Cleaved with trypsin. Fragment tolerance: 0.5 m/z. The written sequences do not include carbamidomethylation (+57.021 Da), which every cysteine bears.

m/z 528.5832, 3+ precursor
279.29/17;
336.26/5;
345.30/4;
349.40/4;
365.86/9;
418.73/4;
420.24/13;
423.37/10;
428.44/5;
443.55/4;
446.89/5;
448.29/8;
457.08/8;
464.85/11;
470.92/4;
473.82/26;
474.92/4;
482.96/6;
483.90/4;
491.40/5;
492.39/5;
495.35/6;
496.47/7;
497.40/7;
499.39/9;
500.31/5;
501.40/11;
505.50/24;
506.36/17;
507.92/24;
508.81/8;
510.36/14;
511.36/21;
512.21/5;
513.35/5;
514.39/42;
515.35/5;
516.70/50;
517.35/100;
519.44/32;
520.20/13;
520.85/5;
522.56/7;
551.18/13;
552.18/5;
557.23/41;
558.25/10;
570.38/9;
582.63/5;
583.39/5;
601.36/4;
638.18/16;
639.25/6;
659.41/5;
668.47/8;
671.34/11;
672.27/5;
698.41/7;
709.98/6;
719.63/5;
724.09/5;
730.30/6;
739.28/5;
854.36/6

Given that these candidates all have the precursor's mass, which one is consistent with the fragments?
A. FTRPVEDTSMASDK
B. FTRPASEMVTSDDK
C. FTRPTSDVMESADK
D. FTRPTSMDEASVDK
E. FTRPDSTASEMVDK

Option: A; peptide: FTRPVEDTSMASDK. b and y ions matched: 16 for A, 4 for B, 6 for C, 6 for D and 4 for E.

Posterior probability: 99%
Fragment ions: [(365.86, "b6++"), (420.24, "y4"), (423.37, "b7++"), (464.85, "b8-H2O++"), (473.82, "b8++"), (517.35, "b9++"), (551.18, "y5"), (552.18, "y5 isotope"), (601.36, "b5"), (638.18, "y6"), (639.25, "y6 isotope"), (730.30, "b6"), (739.28, "y7"), (854.36, "y8")]